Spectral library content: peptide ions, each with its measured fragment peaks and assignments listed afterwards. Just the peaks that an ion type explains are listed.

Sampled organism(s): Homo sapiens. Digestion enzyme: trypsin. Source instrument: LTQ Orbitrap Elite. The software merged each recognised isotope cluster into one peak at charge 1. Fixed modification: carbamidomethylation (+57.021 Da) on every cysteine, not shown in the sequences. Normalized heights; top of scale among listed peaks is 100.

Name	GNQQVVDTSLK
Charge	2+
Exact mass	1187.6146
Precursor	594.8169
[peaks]
147.114, 17.67 (y1)
155.045, 12.31 (b2-NH3)
172.072, 21.57 (b2)
283.103, 21.41 (b3-NH3)
300.130, 14.44 (b3)
448.277, 11.94 (y4)
563.304, 28.48 (y5)
662.373, 100.00 (y6)
761.438, 90.83 (y7)
889.504, 48.03 (y8)
999.544, 70.63 (y9-H2O)
1017.559, 12.44 (y9)
Conf.: 99%

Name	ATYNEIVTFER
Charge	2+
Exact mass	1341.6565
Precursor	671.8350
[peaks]
120.080, 5.01 (immonium F)
136.076, 77.24 (immonium Y)
145.097, 20.25 (a2)
173.092, 17.65 (b2)
175.119, 15.00 (y1)
237.124, 6.12 (int TY-CO)
244.093, 9.68 (int NE)
265.117, 5.11 (int TY)
278.114, 15.23 (int YN)
304.161, 8.45 (y2)
318.143, 17.45 (b3-H2O)
407.156, 13.89 (int YNE)
450.197, 5.56 (b4)
451.229, 11.85 (y3)
552.278, 58.01 (y4)
561.230, 6.82 (b5-H2O)
562.221, 9.14 (b5-NH3)
579.242, 8.36 (b5)
651.345, 100.00 (y5)
675.301, 5.19 (b6-NH3)
764.432, 75.78 (y6)
893.470, 43.03 (y7)
990.488, 6.71 (y8-NH3)
1007.518, 62.08 (y8)
1170.572, 18.37 (y9)
Conf.: 99%

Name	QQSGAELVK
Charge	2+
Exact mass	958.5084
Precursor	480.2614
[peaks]
129.066, 37.91 (int GA)
129.102, 18.95 (y1-H2O)
130.086, 26.93 (y1-NH3)
147.113, 53.99 (y1)
216.098, 12.20 (int QS)
239.114, 10.94 (b2-H2O)
240.097, 41.94 (b2-NH3)
246.181, 25.77 (y2)
257.124, 8.29 (b2)
327.130, 10.54 (b3-NH3)
345.141, 5.55 (int SGAE)
352.203, 5.42 (y7(2+))
359.266, 17.22 (y3)
371.196, 4.61 (int GAEL)
384.152, 8.17 (b4-NH3)
455.193, 4.96 (b5-NH3)
488.309, 16.54 (y4)
559.346, 14.54 (y5)
583.244, 30.22 (b6-H2O)
616.368, 39.40 (y6)
696.329, 37.97 (b7-H2O)
703.397, 100.00 (y7)
795.400, 15.33 (b8-H2O)
813.448, 6.11 (y8-H2O)
814.429, 8.25 (y8-NH3)
Conf.: 99%

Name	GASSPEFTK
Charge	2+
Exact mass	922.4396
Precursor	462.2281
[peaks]
129.066, 28.85 (b2)
129.102, 5.00 (y1-H2O)
130.086, 3.44 (y1-NH3)
147.113, 6.26 (y1)
198.087, 5.96 (b3-H2O)
216.098, 6.66 (b3)
248.161, 5.37 (y2)
285.120, 6.38 (b4-H2O)
374.171, 4.96 (int PEF)
395.230, 11.47 (y3)
475.217, 2.76 (int PEFT)
524.273, 3.85 (y4)
603.313, 2.71 (y5-H2O)
621.324, 100.00 (y5)
690.345, 5.04 (y6-H2O)
708.357, 27.20 (y6)
777.380, 12.27 (y7-H2O)
795.389, 46.58 (y7)
Conf.: 99%